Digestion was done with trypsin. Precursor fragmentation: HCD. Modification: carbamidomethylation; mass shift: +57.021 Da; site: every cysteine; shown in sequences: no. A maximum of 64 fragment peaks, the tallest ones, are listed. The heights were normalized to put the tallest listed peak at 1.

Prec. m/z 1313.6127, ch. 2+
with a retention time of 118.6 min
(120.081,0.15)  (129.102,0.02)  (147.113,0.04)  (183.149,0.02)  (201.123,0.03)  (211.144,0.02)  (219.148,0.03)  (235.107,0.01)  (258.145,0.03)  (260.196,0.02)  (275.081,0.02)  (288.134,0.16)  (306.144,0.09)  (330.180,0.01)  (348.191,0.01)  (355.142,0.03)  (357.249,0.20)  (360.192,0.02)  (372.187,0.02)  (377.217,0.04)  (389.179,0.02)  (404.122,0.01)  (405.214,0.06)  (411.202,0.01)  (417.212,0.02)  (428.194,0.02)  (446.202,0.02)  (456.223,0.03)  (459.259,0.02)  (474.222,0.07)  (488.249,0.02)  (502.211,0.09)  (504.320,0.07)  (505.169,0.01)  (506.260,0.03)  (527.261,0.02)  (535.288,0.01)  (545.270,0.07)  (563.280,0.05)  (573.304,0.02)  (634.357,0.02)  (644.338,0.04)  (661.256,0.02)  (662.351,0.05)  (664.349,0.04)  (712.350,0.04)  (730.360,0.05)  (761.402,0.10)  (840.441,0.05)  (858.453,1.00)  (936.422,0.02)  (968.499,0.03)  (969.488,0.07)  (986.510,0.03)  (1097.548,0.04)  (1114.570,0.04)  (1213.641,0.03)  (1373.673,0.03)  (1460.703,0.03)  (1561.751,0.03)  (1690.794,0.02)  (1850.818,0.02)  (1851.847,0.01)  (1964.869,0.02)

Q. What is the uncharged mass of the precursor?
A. 2625.211 Da, i.e. (m/z − 1.00728) × 2.

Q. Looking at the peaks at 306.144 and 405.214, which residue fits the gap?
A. The spacing comes out at 99.070. That corresponds to valine (V), residue mass 99.068.

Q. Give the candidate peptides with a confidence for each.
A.
1) ASFVTGVNCETSCVQQPPCFPLK (0.99)

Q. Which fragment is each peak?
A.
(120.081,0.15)[imm(F)]  (129.102,0.02)[y1-H2O]  (147.113,0.04)[y1]  (183.149,0.02)[internal-PL-CO]  (201.123,0.03)[internal-VT]  (211.144,0.02)[internal-PL]  (219.148,0.03)[unassigned]  (235.107,0.01)[internal-SF]  (258.145,0.03)[internal-VTG]  (260.196,0.02)[y2]  (275.081,0.02)[internal-NC]  (288.134,0.16)[b3-H2O]  (306.144,0.09)[b3]  (330.180,0.01)[internal-FVT-H2O]  (348.191,0.01)[internal-FVT]  (355.142,0.03)[internal-PPC]  (357.249,0.20)[y3]  (360.192,0.02)[unassigned]  (372.187,0.02)[internal-TGVN]  (377.217,0.04)[a4]  (389.179,0.02)[unassigned]  (404.122,0.01)[internal-NCE]  (405.214,0.06)[b4]  (411.202,0.01)[unassigned]  (417.212,0.02)[unassigned]  (428.194,0.02)[unassigned]  (446.202,0.02)[unassigned]  (456.223,0.03)[unassigned]  (459.259,0.02)[unassigned]  (474.222,0.07)[unassigned]  (488.249,0.02)[b5-H2O]  (502.211,0.09)[internal-PPCF]  (504.320,0.07)[y4]  (505.169,0.01)[internal-NCET]  (506.260,0.03)[b5]  (527.261,0.02)[unassigned]  (535.288,0.01)[a6]  (545.270,0.07)[b6-H2O]  (563.280,0.05)[b6]  (573.304,0.02)[unassigned]  (634.357,0.02)[a7]  (644.338,0.04)[b7-H2O]  (661.256,0.02)[unassigned]  (662.351,0.05)[b7]  (664.349,0.04)[y5]  (712.350,0.04)[internal-PPCFPL]  (730.360,0.05)[unassigned]  (761.402,0.10)[y6]  (840.441,0.05)[unassigned]  (858.453,1.00)[y7]  (936.422,0.02)[b9]  (968.499,0.03)[unassigned]  (969.488,0.07)[y8-NH3]  (986.510,0.03)[y8]  (1097.548,0.04)[y9-NH3]  (1114.570,0.04)[y9]  (1213.641,0.03)[y10]  (1373.673,0.03)[y11]  (1460.703,0.03)[y12]  (1561.751,0.03)[y13]  (1690.794,0.02)[y14]  (1850.818,0.02)[y15]  (1851.847,0.01)[unassigned]  (1964.869,0.02)[y16]

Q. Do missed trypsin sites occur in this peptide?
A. No missed cleavages.

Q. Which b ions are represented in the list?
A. b3, b4, b5, b6, b7 and b9.